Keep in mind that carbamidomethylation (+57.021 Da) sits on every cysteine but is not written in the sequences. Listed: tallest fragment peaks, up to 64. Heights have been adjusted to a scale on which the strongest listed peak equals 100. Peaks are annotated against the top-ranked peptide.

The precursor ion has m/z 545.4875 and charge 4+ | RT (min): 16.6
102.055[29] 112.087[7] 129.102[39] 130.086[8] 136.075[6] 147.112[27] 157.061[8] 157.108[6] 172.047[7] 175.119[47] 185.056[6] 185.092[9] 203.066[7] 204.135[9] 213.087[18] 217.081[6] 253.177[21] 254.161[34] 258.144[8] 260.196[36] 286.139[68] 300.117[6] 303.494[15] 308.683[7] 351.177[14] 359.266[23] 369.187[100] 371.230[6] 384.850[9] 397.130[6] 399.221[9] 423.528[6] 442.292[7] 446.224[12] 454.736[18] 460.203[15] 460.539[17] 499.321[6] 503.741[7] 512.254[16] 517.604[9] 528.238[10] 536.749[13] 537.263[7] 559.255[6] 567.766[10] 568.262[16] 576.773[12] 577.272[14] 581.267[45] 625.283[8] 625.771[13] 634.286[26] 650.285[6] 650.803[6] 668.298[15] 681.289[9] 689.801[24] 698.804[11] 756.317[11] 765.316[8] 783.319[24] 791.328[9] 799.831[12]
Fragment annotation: 102.055 = imm(E), 112.087 = imm(R-17), 136.075 = imm(Y), 157.108 = y1-18, 175.119 = y1, 185.056 = int. DS-18, 185.092 = int. PD-28, 203.066 = int. DS, 213.087 = int. PD, 254.161 = b2, 300.117 = int. PDS, 303.494 = y6(3+), 308.683 = y4(2+), 351.177 = b3-18, 369.187 = b3, 384.850 = y8(3+), 446.224 = y6-17(2+), 454.736 = y6(2+), 503.741 = y7-17(2+), 512.254 = y7(2+), 567.766 = y8-18(2+), 568.262 = y8-17(2+), 576.773 = y8(2+), 577.272 = y8(2+) iso1, 581.267 = b5, 625.283 = y9-18(2+), 625.771 = y9-17(2+), 634.286 = y9(2+), 650.285 = b6-18, 668.298 = b6, 689.801 = y10-18(2+), 698.804 = y10(2+), 756.317 = y11(2+), 765.316 = b7-18, 783.319 = b7, 791.328 = y12-17(2+), 799.831 = y12(2+)
Assignment: RPDPDSDEDEDYERERR
Assignment confidence: almost certain
Other contenders: none
Mods: none; Chemical formula: C86H131N29O38; Theoretical neutral mass: 2177.9210 Da; Error: -0.0 ppm; Matched intensity: 62%; Cleavages seen: 11 of 16; From protein: Splicing factor 45 (RBM17, Q96I25); Residues: 150-166; Measured neutral mass: 2177.921 Da

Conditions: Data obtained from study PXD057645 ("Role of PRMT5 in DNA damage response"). Taxon: Homo sapiens. Protease for the digest: trypsin. Fragmentation: HCD; instrument: Orbitrap Exploris 240.